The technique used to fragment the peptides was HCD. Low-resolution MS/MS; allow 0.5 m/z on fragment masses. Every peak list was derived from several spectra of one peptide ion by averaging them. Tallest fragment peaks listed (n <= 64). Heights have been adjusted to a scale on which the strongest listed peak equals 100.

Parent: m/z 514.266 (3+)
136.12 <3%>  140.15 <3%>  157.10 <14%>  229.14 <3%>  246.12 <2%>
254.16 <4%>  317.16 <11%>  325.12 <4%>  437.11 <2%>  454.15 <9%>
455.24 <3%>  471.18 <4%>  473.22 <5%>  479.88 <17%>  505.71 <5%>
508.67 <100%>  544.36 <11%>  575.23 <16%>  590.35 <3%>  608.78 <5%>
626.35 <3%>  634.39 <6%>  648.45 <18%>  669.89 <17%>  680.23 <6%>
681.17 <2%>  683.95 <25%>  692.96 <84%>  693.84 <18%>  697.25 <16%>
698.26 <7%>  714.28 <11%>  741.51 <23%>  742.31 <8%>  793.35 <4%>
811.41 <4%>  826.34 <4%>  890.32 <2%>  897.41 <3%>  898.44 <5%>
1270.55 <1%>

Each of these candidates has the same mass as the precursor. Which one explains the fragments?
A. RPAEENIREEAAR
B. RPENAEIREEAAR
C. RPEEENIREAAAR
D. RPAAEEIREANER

Choose A, RPAEENIREEAAR. A count of matched b and y ions gives 13 for A, 8 for B, 6 for C and 6 for D.

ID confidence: confident, 99%
Assigned peaks: {"y1-H2O": 157.10, "y2-NH3": 229.14, "y2": 246.12, "b2": 254.16, "y3": 317.16, "b3": 325.12, "b4-NH3": 437.11, "b4": 454.15, "b4 M+1": 455.24, "y8^2": 479.88, "precursor-H2O^3": 508.67, "y9^2": 544.36, "y5": 575.23, "y10^2": 608.78, "b11^2": 648.45, "b6-NH3": 680.23, "b6-NH3 M+1": 681.17, "b12^2 or y12-H2O^2": 683.95, "y12^2": 692.96, "b6": 697.25, "b6 M+1": 698.26, "y6-NH3": 714.28, "b7-NH3": 793.35, "y7-H2O": 826.34, "y11-NH3": 1270.55}